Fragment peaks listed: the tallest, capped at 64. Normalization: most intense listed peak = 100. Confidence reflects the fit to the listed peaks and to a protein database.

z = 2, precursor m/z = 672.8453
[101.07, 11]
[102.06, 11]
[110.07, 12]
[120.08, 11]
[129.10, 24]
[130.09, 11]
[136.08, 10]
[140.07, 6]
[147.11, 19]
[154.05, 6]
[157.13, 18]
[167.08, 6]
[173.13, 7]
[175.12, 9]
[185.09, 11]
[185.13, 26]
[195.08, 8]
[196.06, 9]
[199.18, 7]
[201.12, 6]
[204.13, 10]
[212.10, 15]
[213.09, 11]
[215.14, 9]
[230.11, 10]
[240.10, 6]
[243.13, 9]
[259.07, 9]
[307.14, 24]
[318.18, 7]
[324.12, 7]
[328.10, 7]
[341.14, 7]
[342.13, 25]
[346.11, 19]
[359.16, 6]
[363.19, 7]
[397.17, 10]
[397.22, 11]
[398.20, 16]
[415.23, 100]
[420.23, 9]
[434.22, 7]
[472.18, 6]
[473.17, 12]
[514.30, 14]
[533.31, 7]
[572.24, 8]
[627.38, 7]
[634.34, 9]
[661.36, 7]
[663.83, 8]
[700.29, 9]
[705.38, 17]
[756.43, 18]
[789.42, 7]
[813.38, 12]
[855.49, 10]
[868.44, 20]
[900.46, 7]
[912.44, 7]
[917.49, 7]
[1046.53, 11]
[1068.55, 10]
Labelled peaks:
147.11 y1
204.13 y2
318.18 y3
415.23 y4
514.30 y5
627.38 y6
756.43 y7
855.49 y8
230.11 b2
359.16 b3
129.10 y1-H2O
130.09 y1-NH3
397.22 y4-H2O
398.20 y4-NH3
212.10 b2-H2O
213.09 b2-NH3
341.14 b3-H2O
342.13 b3-NH3
472.18 b4-H2O
473.17 b4-NH3
572.24 b5-NH3
700.29 b6-H2O
813.38 b7-H2O
912.44 b8-H2O
101.07 a1
663.83 precursor-H2O 2+
215.14 internal-EL-CO
243.13 internal-EL
102.06 immonium E
Sequences that fit: {"QTEMVELVPNGK": 0.99}
PTMs: none
Elemental formula: C57H97N15O20S
Theoretical neutral mass: 1343.6755 Da
Matched intensity: 54%
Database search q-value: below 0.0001
Neutral mass: 1343.676 Da
Probable co-eluting peptide: EM(ox)SLYASLASEK (2+, m/z 672.82): y3 363.19, y4 434.22, y6 634.34, y7 705.38, y8 868.44, y10 1068.55

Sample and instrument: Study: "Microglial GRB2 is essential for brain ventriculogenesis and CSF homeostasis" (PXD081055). The biological source of the sample is Mus musculus. Recorded for this sample: material: whole brain; genotype: microglia-specific Grb2 knockout (Cx3cr1-Cre Grb2 fl/fl); health: hydrocephalus. The proteins had been digested by trypsin. Acquisition: HCD on Q Exactive Plus.